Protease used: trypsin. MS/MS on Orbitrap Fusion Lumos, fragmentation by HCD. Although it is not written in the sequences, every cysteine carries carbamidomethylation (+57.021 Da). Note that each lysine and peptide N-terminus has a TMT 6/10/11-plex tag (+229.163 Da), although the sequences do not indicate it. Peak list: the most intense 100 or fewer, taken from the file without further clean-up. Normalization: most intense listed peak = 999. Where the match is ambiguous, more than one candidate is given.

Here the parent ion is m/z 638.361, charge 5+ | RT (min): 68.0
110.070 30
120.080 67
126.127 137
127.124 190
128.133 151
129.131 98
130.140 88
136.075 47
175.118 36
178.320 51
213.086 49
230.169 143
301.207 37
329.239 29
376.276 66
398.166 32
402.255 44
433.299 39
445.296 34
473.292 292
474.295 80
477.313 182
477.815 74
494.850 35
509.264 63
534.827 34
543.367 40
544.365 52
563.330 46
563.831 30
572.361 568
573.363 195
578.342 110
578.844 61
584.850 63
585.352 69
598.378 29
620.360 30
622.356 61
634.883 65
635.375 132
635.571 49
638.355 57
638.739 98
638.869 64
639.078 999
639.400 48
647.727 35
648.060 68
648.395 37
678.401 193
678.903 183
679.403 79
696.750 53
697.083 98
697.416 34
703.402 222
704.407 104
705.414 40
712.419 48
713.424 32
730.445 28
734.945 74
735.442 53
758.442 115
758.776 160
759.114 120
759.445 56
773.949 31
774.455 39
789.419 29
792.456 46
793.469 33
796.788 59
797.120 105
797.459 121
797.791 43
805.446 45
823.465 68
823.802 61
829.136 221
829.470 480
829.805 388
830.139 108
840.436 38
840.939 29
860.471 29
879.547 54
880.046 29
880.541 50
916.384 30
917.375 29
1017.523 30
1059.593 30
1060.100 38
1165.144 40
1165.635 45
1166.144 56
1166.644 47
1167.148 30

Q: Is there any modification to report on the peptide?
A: No, nothing to report.

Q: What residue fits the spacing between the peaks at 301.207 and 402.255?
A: The two peaks differ by 101.048; this matches threonine (T), residue mass 101.048.

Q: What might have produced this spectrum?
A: ATAVMPDGQFKDISLSDYKGK
Probability correct: 0.99

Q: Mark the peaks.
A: y1 at 376.276, y2 at 433.299, y4++ at 477.313, y5++ at 534.827, y6++ at 578.342, y7++ at 634.883, y8++ at 678.401, y9++ at 734.945, y10++ at 792.456, y11+++ at 647.727, y12+++ at 696.750, y14+++ at 758.442, y15+++ at 796.788, y16+++ at 829.136, b1 at 301.207, b2 at 402.255, b3 at 473.292, b4 at 572.361, b5 at 703.402, a3 at 445.296, a4 at 544.365, int PD at 213.086, int PDGQ at 398.166, int FKD at 620.360, F immonium at 120.080, Y immonium at 136.075, whole tag at 230.169, reporter at 126.127, reporter at 127.124, reporter at 128.133, reporter at 129.131, reporter at 130.140, b3 isotope at 474.295, y4++ isotope at 477.815, b4 isotope at 573.363, y6++ isotope at 578.844, y11+++ isotope at 648.060, y11+++ 2nd isotope at 648.395, y8++ isotope at 678.903, y8++ 2nd isotope at 679.403, y12+++ isotope at 697.083, y12+++ 2nd isotope at 697.416, b5 isotope at 704.407, b5 2nd isotope at 705.414, y9++ isotope at 735.442, y14+++ isotope at 758.776, y14+++ 2nd isotope at 759.114, y14+++ 3rd isotope at 759.445, y15+++ isotope at 797.120, y15+++ 2nd isotope at 797.459, y15+++ 3rd isotope at 797.791, y16+++ isotope at 829.470, y16+++ 2nd isotope at 829.805, y16+++ 3rd isotope at 830.139

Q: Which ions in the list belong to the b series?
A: b1, b2, b3, b4 and b5.

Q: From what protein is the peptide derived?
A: Peroxiredoxin-1 (PRDX1, Q06830), residues 17 to 37.

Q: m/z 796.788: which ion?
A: The peak at m/z 796.788 is assigned to y15+++, which represents the last 15 residues (DGQFKDISLSDYKGK), charge 3+.

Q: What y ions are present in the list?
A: y1, y2, y4, y5, y6, y7, y8, y9, y10, y11, y12, y14, y15 and y16.